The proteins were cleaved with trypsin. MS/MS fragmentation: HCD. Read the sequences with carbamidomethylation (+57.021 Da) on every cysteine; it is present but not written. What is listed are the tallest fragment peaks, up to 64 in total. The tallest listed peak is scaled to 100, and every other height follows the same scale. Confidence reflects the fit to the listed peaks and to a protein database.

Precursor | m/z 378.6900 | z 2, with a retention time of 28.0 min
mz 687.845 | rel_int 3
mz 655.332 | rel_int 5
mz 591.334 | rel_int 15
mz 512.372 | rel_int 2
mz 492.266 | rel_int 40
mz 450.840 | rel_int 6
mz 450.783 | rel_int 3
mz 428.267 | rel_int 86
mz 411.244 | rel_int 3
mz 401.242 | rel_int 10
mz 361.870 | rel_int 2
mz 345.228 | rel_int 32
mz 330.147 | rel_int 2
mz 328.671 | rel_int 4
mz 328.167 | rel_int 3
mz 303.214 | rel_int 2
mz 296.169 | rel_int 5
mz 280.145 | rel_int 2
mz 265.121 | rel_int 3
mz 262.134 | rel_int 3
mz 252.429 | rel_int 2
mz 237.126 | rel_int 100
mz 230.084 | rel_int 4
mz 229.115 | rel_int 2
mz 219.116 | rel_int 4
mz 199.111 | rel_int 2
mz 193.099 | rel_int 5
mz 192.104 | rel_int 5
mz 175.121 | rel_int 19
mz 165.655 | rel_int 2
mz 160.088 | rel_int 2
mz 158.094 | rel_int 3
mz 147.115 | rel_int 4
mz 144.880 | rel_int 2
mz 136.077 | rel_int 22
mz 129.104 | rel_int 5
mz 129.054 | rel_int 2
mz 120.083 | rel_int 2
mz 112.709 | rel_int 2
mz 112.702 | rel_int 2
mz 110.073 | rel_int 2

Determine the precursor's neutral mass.
Computed: 755.365 Da. Method: (m/z − 1.00728) × 2.

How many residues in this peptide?
It contains 6 residues.

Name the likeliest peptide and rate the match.
TYM(+15.99)GLR
Confidence in the match: 95%
Also possible: none

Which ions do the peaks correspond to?
y1 at 175.121; y3 at 345.228; y4 at 492.266; y5 at 655.332; y5(2+) at 328.167; b2 at 265.121; y1-NH3 at 158.094; y4-CH4SO at 428.267; y5-CH4SO at 591.334; y5-CH4SO(2+) at 296.169; a2 at 237.126; Y immonium at 136.077

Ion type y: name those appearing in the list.
y1, y3, y4 and y5.

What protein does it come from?
CLIP-associating protein 2 (CLASP2, O75122), residues 277 to 282.